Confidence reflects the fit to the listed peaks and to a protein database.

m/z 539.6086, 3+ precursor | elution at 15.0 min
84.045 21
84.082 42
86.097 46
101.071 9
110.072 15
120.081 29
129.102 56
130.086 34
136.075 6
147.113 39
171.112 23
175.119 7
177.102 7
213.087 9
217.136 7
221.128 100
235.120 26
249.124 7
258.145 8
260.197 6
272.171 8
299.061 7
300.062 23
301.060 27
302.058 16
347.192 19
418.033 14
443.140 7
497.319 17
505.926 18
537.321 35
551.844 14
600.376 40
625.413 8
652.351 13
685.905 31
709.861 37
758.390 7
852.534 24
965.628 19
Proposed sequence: TPDDDTRDKLIAEK
ID confidence: 90%
Runners-up: none close
Modified residues: none
Precursor error: -0.8 ppm
Share of listed intensity explained: 46%
Backbone bonds with an ion: 6 of 13
Source protein: Bifunctional protein PutA (putA, A0A0H3C5Q1)
Location: 84-97
Protein's organism: Caulobacter vibrioides
Residues whose order the peaks leave open: T6-I11, A12-E13
Assignments: 84.045 imm(E-H2O); 84.082 imm(K-NH3); 86.097 imm(L/I); 129.102 y1-H2O; 130.086 y1-NH3; 147.113 y1; 171.112 a2; 258.145 y2-H2O; 347.192 y3; 443.140 PDDD internal; 505.926 y13+++; 537.321 y9++; 652.351 y11++; 709.861 y12++; 758.390 y13++

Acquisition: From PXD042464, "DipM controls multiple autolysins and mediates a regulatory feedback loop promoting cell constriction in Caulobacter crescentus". The sample was prepared from Caulobacter vibrioides. Sample conditions: strain: NA1000 derivative; material: cells; extract: anti-FLAG co-immunoprecipitation after formaldehyde crosslinking. The proteins were cleaved with trypsin. Fragmentation: HCD; instrument: Q Exactive Plus.